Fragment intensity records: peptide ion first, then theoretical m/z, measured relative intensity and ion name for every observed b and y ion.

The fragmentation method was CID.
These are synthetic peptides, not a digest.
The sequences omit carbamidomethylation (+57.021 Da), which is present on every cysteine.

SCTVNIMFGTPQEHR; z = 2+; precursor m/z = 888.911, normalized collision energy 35
248.070; 1 [b2+]
312.178; 5 [y2+]
349.118; 2 [b3+]
441.220; 3 [y3+]
448.186; 1 [b4+]
486.238; 1 [y8++]
551.759; 2 [y9++]
562.229; 4 [b5+]
569.279; 2 [y4+]
608.301; 1 [y10++]
665.322; 8 [y11++]
666.332; 77 [y5+]
675.313; 17 [b6+]
714.856; 7 [y12++]
765.380; 10 [y13++]
767.379; 19 [y6+]
801.856; 1 [b14++]
806.354; 13 [b7+]
824.401; 68 [y7+]
845.395; 3 [y14++]
953.422; 13 [b8+]
971.469; 70 [y8+]
1010.443; 4 [b9+]
1102.510; 100 [y9+]
1111.491; 12 [b10+]
1208.544; 1 [b11+]
1215.594; 20 [y10+]
1329.637; 28 [y11+]
1336.602; 1 [b12+]
1428.705; 3 [y12+]
1465.645; 3 [b13+]
1529.753; 3 [y13+]
1602.704; 7 [b14+]

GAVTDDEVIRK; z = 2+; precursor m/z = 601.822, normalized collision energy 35
228.134; 13 [b3+]
303.214; 23 [y2+]
322.708; 1 [y5++]
329.182; 13 [b4+]
416.298; 27 [y3+]
437.735; 1 [y7++]
444.209; 9 [b5+]
515.366; 31 [y4+]
559.236; 16 [b6+]
573.312; 12 [y10++]
644.409; 81 [y5+]
688.278; 6 [b7+]
759.436; 84 [y6+]
787.347; 8 [b8+]
874.463; 72 [y7+]
900.431; 5 [b9+]
975.511; 100 [y8+]
1056.532; 23 [b10+]
1074.579; 19 [y9+]

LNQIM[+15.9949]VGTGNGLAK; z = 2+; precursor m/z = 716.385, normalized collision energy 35
218.150; 9 [y2+]
228.134; 11 [b2+]
331.234; 9 [y3+]
356.193; 31 [b3+]
359.198; 14 [y8++]
388.255; 9 [y4+]
469.277; 30 [b4+]
482.250; 20 [y10++]
502.298; 15 [y5+]
559.320; 36 [y6+]
602.821; 56 [y12++]
616.312; 63 [b5+]
659.843; 46 [y13++]
660.367; 51 [y7+]
772.402; 9 [b7+]
816.457; 74 [y9+]
873.450; 19 [b8+]
930.471; 5 [b9+]
963.493; 100 [y10+]
1044.514; 8 [b10+]
1076.577; 43 [y11+]
1101.536; 4 [b11+]
1204.635; 11 [y12+]
1214.620; 18 [b12+]
1285.657; 48 [b13+]
1318.678; 1 [y13+]

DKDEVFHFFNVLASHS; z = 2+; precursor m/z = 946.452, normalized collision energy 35
330.141; 15 [y3+]
359.156; 6 [b3+]
401.178; 23 [y4+]
488.199; 6 [b4+]
511.259; 1 [y9++]
514.262; 27 [y5+]
579.788; 4 [y10++]
583.269; 1 [b9++]
587.267; 15 [b5+]
613.330; 10 [y6+]
640.291; 3 [b10++]
653.322; 6 [y11++]
689.825; 6 [b11++]
702.857; 2 [y12++]
727.373; 26 [y7+]
734.336; 25 [b6+]
746.367; 7 [b12++]
767.378; 20 [y13++]
781.886; 11 [b13++]
824.891; 25 [y14++]
825.402; 24 [b14++]
871.394; 100 [b7+]
874.442; 59 [y8+]
888.939; 100 [y15++]
893.931; 89 [b15++]
1018.463; 52 [b8+]
1021.510; 76 [y9+]
1158.569; 93 [y10+]
1165.531; 32 [b9+]
1279.574; 16 [b10+]
1305.637; 86 [y11+]
1378.643; 48 [b11+]
1404.706; 19 [y12+]
1491.727; 53 [b12+]
1533.749; 9 [y13+]
1562.764; 60 [b13+]
1648.775; 4 [y14+]
1649.796; 43 [b14+]

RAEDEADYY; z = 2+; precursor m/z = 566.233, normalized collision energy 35
182.081; 23 [y1+]
228.146; 1 [b2+]
236.611; 1 [b4++]
301.132; 1 [b5++]
336.651; 1 [b6++]
345.145; 47 [y2+]
357.188; 2 [b3+]
394.164; 3 [b7++]
460.171; 6 [y3+]
472.215; 2 [b4+]
475.696; 33 [b8++]
531.209; 4 [y4+]
601.258; 6 [b5+]
660.251; 2 [y5+]
672.295; 13 [b6+]
775.278; 1 [y6+]
787.322; 83 [b7+]
904.321; 1 [y7+]
950.385; 100 [b8+]
975.358; 1 [y8+]